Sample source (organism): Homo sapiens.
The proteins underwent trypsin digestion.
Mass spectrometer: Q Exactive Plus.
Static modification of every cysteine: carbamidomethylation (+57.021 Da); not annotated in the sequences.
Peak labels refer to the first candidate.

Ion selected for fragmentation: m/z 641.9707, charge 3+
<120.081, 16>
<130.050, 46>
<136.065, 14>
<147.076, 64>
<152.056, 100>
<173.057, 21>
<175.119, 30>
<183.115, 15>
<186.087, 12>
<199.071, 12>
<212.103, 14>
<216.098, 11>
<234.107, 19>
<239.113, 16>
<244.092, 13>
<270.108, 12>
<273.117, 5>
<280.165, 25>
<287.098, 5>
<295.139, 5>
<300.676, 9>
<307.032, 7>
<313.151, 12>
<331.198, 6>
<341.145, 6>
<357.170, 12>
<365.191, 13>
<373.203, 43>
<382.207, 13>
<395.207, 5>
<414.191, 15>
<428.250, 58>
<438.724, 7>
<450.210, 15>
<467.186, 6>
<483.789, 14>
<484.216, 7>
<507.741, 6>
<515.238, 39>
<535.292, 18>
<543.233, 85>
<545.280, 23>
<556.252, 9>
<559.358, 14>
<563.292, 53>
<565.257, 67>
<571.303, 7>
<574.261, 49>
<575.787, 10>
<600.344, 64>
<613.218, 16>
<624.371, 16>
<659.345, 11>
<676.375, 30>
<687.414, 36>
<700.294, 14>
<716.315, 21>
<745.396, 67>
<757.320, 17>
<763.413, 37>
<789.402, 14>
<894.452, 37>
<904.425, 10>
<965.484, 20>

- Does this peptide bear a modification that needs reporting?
  None.

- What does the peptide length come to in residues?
  The peptide has 20 residues.

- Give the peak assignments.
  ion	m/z
y1 +Q	147.076
y2 +S	234.107
b2 +HT	239.113
b5 +GPG	450.210
b6 +I	563.292
b7 +L	676.375
b8 +S	763.413
b8++	382.207
b9 +M	894.452
b10 +A	965.484
b12++ +NA	575.787
y1-NH3	130.050
y2-H2O	216.098
y3-H2O	273.117
y7-NH3	700.294
b6-H2O	545.280
b8-H2O	745.396
b8-H2O++	373.203
b9-H2O++	438.724
internal GPG	212.103
internal PNT-H2O	295.139
internal PNT	313.151
internal PNTNG	484.216

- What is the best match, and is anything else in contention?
  HTGPGILSMANAGPNTNGSQ
Conf.: 0.99
Close rivals: none in contention

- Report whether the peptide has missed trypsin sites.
  Count: 0.

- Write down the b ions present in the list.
  b2, b5, b6, b7, b8, b9, b10 and b12.